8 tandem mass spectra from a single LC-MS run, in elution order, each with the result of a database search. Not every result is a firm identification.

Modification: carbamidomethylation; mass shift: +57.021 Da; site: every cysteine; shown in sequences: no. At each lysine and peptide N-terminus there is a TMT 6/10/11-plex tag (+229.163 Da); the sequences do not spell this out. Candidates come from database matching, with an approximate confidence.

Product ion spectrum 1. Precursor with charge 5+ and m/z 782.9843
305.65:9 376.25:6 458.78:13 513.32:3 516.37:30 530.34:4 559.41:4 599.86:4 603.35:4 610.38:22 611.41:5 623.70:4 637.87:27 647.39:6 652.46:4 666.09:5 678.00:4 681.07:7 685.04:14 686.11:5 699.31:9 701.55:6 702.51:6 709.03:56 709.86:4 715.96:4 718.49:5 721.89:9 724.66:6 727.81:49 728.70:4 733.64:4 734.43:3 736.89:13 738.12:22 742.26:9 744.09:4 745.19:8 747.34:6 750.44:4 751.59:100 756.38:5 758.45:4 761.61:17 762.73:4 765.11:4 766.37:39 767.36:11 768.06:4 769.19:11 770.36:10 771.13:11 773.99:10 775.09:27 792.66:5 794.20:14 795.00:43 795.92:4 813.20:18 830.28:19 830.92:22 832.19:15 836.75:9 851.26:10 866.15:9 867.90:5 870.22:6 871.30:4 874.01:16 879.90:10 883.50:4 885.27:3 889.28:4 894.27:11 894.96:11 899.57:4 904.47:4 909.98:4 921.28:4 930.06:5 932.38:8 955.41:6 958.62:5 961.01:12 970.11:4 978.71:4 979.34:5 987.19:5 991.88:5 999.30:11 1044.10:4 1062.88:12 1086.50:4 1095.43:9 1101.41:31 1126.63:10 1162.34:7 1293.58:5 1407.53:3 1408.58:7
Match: LKTDN[+0.9840]AGDQHGGGGGGGGGAGAAGGGGGGENYDDPHK (probable)
Explained intensity: 55%
Peak identities: y3²⁺ at 305.65, y1 at 376.25, b4²⁺ at 458.78, y2 at 513.32, b5²⁺ at 516.37, y3 at 610.38, y3 iso1 at 611.41, b8²⁺ at 637.87, b20³⁺ at 709.03, b21³⁺ at 727.81, y12²⁺ at 738.12, b22³⁺ at 751.59, y13²⁺ at 766.37, b24³⁺ at 794.20, y14²⁺ at 795.00, b25³⁺ at 813.20, b26³⁺ at 832.19, b27³⁺ at 851.26, y16²⁺ at 866.15, y29³⁺ at 879.90, b4-NH3 at 899.57, y18²⁺ at 930.06, y19²⁺ at 958.62, y32³⁺ or b17-H2O²⁺ at 961.01, y20²⁺ at 987.19, y33³⁺ at 999.30, y22²⁺ at 1044.10, b20²⁺ or b33³⁺ at 1062.88, y24²⁺ or b34³⁺ at 1101.41, b22²⁺ at 1126.63

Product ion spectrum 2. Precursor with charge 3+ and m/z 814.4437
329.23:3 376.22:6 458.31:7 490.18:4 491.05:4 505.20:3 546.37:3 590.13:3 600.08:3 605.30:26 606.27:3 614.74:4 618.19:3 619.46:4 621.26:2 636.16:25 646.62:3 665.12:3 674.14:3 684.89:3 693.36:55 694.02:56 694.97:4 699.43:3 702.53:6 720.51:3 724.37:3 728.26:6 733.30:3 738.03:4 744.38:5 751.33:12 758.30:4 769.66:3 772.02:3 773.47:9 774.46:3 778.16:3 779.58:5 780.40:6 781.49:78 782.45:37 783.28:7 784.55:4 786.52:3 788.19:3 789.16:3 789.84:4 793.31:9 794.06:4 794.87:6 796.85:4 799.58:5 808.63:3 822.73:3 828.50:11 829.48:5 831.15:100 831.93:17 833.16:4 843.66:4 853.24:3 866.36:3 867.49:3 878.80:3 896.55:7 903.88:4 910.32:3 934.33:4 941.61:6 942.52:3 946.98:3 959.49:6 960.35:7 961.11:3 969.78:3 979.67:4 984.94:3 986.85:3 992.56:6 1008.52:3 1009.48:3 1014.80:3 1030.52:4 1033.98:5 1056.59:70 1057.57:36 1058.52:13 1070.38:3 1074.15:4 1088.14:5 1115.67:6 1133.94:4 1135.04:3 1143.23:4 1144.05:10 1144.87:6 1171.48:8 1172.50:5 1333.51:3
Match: VELQELN[+0.9840]DRFAN[+0.9840]YIEK (secure)
Explained intensity: 55%
Peak identities: b1 at 329.23, y1 at 376.22, b2 at 458.31, y8²⁺ at 636.16, y9²⁺ at 693.36, b4 at 699.43, y10²⁺ at 751.33, b11²⁺ at 773.47, y4 at 781.49, y4 iso1 at 782.45, b5 at 828.50, b5 iso1 at 829.48, b12²⁺ at 831.15, y5 at 896.55, b6 at 941.61, b6 iso1 at 942.52, y14²⁺ at 992.56, b7 at 1056.59, b7 iso1 at 1057.57, b8 at 1171.48, b8 iso1 at 1172.50

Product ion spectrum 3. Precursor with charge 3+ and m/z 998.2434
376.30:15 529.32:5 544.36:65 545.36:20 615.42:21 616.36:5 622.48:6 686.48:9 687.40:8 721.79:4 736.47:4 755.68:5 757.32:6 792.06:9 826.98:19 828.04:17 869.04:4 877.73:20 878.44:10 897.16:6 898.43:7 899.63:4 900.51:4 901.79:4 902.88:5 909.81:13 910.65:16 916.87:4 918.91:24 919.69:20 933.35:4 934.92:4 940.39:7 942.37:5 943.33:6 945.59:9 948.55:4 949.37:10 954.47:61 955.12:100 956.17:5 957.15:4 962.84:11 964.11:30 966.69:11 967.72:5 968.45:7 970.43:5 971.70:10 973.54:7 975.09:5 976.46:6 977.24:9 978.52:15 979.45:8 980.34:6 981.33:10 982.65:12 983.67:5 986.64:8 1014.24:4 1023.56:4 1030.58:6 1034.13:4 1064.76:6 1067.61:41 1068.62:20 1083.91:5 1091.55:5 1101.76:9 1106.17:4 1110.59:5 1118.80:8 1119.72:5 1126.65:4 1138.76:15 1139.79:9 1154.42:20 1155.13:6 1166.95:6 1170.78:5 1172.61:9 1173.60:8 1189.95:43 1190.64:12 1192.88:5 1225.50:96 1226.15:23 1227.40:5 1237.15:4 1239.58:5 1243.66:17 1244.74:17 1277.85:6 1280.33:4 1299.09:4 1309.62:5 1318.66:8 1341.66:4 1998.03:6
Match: LADPSAFVAAAPVAAATTAAPAAAAAPAK (secure)
Explained intensity: 48%
Peak identities: y1 at 376.30, b3 at 529.32, y3 at 544.36, y3 iso1 at 545.36, y4 at 615.42, y4 iso1 at 616.36, y5 at 686.48, y6 at 757.32, y17²⁺ or b16²⁺ at 826.98, b17²⁺ at 877.73, b18-H2O²⁺ at 918.91, b19-H2O²⁺ at 954.47, y9-H2O at 978.52, y9-H2O iso1 at 979.45, b8 at 1030.58, y10 at 1067.61, y10 iso1 at 1068.62, b23²⁺ at 1118.80, y11 at 1138.76, y11 iso1 at 1139.79, b24²⁺ at 1154.42, b10 at 1172.61, b10 iso1 at 1173.60, b25²⁺ at 1189.95, b26²⁺ at 1225.50, y12 at 1239.58, b11 at 1243.66

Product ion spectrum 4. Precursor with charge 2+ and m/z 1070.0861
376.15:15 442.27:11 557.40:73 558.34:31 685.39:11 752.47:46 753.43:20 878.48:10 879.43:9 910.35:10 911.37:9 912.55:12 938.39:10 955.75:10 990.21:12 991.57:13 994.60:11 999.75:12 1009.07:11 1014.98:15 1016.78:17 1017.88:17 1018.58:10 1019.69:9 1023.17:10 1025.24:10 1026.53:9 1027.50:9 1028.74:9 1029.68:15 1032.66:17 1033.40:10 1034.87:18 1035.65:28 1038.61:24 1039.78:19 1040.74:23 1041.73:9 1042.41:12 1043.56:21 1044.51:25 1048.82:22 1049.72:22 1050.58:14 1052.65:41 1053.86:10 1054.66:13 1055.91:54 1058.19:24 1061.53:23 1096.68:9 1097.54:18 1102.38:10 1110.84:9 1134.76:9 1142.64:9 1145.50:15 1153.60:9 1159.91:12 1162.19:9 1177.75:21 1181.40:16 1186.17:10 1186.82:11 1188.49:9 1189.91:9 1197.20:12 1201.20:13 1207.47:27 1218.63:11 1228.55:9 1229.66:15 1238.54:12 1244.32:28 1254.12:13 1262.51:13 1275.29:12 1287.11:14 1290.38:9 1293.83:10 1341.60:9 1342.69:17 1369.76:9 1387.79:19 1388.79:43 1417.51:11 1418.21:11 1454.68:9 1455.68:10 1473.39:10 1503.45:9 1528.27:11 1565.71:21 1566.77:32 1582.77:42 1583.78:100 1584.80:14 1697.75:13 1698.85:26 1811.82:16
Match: VIN[+0.9840]QILTEMDGMSTK (uncertain)
Peak identities: y1 at 376.15, b2 at 442.27, b3 at 557.40, b3 iso1 at 558.34, b4 at 685.39, y5 at 752.47, y5 iso1 at 753.43, b7-H2O at 994.60, y9 at 1228.55, y10 at 1341.60, b10-H2O at 1369.76, b10 at 1387.79, y11 at 1454.68, y11 iso1 at 1455.68, y12 at 1582.77, y13 at 1697.75

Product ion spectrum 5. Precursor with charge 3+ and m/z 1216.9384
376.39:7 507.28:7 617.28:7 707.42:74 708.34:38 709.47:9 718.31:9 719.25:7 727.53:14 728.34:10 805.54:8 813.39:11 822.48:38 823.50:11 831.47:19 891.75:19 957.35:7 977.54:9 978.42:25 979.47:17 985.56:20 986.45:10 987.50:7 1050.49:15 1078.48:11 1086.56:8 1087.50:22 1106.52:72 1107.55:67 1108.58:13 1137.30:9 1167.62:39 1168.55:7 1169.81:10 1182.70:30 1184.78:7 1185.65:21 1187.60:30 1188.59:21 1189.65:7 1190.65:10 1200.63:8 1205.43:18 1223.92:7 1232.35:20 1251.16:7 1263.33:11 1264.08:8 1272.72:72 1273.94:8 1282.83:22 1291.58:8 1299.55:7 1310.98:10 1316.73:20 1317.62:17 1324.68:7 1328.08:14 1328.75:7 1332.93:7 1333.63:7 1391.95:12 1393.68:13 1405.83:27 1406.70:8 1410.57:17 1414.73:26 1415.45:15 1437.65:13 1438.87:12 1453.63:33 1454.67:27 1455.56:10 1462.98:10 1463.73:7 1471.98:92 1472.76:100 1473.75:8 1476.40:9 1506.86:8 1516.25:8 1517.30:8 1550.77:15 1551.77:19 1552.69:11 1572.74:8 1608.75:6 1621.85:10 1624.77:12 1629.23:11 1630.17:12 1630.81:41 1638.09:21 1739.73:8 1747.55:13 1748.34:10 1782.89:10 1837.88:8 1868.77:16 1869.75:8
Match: unassigned

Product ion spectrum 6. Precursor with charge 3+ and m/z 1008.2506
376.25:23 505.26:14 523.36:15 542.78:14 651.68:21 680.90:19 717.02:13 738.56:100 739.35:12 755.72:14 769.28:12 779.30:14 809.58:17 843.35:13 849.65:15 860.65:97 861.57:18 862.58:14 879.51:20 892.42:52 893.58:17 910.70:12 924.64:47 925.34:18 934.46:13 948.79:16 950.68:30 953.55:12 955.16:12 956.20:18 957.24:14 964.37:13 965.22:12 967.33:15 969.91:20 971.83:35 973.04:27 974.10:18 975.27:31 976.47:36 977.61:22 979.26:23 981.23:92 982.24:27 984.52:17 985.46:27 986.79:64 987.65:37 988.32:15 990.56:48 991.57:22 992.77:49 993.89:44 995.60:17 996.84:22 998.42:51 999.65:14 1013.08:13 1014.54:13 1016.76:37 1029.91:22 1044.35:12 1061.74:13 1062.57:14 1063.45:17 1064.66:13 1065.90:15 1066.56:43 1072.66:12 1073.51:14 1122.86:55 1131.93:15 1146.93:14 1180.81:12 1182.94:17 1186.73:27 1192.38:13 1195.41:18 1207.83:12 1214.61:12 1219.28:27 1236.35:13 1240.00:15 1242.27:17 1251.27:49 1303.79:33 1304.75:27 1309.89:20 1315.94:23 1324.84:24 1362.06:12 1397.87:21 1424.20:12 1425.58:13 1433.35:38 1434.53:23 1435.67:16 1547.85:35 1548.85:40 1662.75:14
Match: AIEALKEFN[+0.9840]EDGALAVLQQFK (probable)
Explained intensity: 35%
Peak identities: y1 at 376.25, y2-H2O at 505.26, y2 at 523.36, b8²⁺ at 680.90, b9²⁺ at 738.56, y4 at 779.30, b11²⁺ at 860.65, y5 at 892.42, y5 iso1 at 893.58, b13²⁺ at 924.64, y15²⁺ at 969.91, b14²⁺ at 981.23, b15²⁺ at 1016.76, y7 at 1062.57, b16²⁺ at 1066.56, b17²⁺ at 1122.86, b18²⁺ at 1186.73, y10 at 1303.79, y10 iso1 at 1304.75, y20²⁺ at 1362.06, y12 at 1547.85, y12 iso1 at 1548.85, y13 at 1662.75

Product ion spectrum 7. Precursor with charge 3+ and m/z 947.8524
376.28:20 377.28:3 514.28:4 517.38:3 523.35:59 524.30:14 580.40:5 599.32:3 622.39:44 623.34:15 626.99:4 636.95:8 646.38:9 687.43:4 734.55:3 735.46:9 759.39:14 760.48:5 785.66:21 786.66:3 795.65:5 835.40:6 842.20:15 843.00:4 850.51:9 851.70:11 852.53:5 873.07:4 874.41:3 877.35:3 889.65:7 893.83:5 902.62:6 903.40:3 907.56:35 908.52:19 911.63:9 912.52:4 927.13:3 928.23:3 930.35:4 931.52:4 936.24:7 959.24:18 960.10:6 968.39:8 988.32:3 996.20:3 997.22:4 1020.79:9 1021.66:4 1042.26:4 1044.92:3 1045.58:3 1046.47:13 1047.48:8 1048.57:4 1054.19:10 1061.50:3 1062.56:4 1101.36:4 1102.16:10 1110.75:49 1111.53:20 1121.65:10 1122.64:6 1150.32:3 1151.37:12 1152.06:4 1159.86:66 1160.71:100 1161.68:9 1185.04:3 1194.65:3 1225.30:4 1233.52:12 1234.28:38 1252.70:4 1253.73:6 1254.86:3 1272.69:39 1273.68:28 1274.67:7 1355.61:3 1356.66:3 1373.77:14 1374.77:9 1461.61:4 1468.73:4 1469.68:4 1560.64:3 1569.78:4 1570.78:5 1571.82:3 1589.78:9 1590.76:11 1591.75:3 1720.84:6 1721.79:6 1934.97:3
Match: SVTELN[+0.9840]GDIITN[+0.9840]TMTLGDIVFK (probable)
Explained intensity: 63%
Peak identities: y1 at 376.28, y1 iso1 at 377.28, b3 at 517.38, y2 at 523.35, y2 iso1 at 524.30, y3 at 622.39, y3 iso1 at 623.34, y9²⁺ at 626.99, b4 at 646.38, b11²⁺ at 687.43, y4 at 735.46, b5 at 759.39, b5 iso1 at 760.48, y12²⁺ at 785.66, y13²⁺ at 842.20, y5 at 850.51, b6 at 874.41, y6 at 907.56, y6 iso1 at 908.52, b15²⁺ at 911.63, b16-H2O²⁺ at 959.24, b16²⁺ at 968.39, y7 at 1020.79, y7 iso1 at 1021.66, y17²⁺ at 1042.26, b8 at 1046.47, b8 iso1 at 1047.48, b18²⁺ at 1054.19, b19²⁺ at 1110.75, y8 at 1121.65, y8 iso1 at 1122.64, b20-H2O²⁺ at 1151.37, b20²⁺ at 1159.86, b21²⁺ at 1233.52, y9 at 1252.70, b10 at 1272.69, b10 iso1 at 1273.68, b11 at 1373.77, b11 iso1 at 1374.77, y11 at 1468.73, y11 iso1 at 1469.68, y12 at 1569.78, b13 at 1589.78, b14 at 1720.84, b14 iso1 at 1721.79, b16 at 1934.97

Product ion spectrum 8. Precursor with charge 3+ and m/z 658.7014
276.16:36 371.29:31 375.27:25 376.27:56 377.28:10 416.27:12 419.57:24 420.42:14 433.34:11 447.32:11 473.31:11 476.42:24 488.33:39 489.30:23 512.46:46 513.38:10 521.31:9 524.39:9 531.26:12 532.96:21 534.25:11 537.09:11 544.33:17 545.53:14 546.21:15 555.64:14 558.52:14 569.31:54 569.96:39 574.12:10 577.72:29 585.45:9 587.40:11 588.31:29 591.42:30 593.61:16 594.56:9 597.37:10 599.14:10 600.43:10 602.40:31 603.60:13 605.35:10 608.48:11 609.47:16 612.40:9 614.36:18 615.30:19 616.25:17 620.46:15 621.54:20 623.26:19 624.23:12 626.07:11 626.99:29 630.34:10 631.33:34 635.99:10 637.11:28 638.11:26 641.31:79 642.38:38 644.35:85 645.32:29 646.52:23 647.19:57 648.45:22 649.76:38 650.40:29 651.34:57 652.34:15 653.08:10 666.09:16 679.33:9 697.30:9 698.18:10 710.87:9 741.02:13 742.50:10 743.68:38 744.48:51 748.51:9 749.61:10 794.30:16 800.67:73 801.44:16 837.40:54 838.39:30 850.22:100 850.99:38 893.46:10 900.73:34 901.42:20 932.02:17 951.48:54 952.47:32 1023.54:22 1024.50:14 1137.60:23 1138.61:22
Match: EGDLPPLWWYIVTR (secure)
Explained intensity: 37%
Peak identities: y2 at 276.16, y3 at 375.27, b2 at 416.27, b7²⁺ at 476.42, y4 at 488.33, y7²⁺ at 512.46, b3 at 531.26, b8²⁺ or y8²⁺ at 569.31, b4 at 644.35, b4 iso1 at 645.32, y5 at 651.34, y5 iso1 at 652.34, y10²⁺ at 666.09, b10²⁺ at 743.68, b11²⁺ at 800.67, y6 at 837.40, b12²⁺ at 850.22, b13²⁺ at 900.73, b7 at 951.48, b7 iso1 at 952.47, y7 at 1023.54, y7 iso1 at 1024.50, b8 at 1137.60

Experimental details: The biological material was derived from Homo sapiens. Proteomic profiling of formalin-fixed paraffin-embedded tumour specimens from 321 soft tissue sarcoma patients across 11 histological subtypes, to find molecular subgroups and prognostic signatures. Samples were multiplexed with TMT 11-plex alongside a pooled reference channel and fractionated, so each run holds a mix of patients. Sample conditions: material: formalin-fixed paraffin-embedded tumour tissue; clinical group: soft tissue sarcoma; mixed: 10 sarcoma patient samples plus pooled reference; fraction: high-pH fraction 04. Proteolytic enzyme: trypsin. The instrument in this experiment was Orbitrap Fusion Lumos; ions were fragmented by CID. Fragment tolerance: 0.5 m/z.